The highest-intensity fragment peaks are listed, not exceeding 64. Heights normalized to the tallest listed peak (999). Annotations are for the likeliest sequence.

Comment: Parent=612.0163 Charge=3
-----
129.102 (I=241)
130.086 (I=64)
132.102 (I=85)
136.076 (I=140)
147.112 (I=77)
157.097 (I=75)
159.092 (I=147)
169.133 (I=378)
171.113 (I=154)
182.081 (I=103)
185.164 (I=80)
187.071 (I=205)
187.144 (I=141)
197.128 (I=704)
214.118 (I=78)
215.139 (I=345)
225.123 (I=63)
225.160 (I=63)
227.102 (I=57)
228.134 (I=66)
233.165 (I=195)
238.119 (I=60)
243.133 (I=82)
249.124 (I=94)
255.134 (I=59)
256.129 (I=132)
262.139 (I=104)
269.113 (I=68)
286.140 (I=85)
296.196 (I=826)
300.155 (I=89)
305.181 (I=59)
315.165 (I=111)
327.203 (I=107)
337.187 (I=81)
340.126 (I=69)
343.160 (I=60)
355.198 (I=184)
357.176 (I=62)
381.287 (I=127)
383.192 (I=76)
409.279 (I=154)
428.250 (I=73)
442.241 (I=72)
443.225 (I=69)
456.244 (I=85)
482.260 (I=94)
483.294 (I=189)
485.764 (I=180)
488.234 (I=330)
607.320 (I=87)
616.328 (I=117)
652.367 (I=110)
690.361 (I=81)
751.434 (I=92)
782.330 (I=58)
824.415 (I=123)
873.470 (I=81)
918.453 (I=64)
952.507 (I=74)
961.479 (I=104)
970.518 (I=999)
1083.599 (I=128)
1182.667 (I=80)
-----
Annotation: y1 = 147.11 | y2 = 262.14 | y4 = 488.23 | y5 = 616.33 | y8 = 873.47 | y9 = 970.52 | y9++ = 485.76 | y10 = 1083.60 | y11 = 1182.67 | b2 = 171.11 | b4 = 327.20 | b5 = 456.24 | b7 = 652.37 | b8 = 751.43 | y1-H2O = 129.10 | y1-NH3 = 130.09 | y5-NH3++ = 300.16 | y9-H2O = 952.51 | a5 = 428.25 | internal GVG = 214.12 | internal PGT-H2O = 238.12 | internal PGT = 256.13 | internal VGE = 286.14 | internal PVV = 296.20 | internal KPE-H2O = 337.19 | internal GVGE = 343.16 | internal KPE = 355.20 | internal VGEP = 383.19 | internal PVVI = 409.28 | internal PGTVK = 483.29
Likeliest peptide: LGVGEPVVIPGTVKPEDK
ID confidence: very strong
Modified residues: none | Precursor mass error: +1.3 ppm | Matched intensity: 54% | Organism: Danio rerio | Measured neutral mass: 1833.027 Da | Order taken from the database: L1-G2, V3-G4, P6-V7, G11-V13, P15-E16

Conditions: In terms of species, the sample is from Danio rerio. Experimental condition: material: whole larvae; time: 6 days post fertilization. The peptides come from proteins digested with trypsin. Instrument | Q Exactive.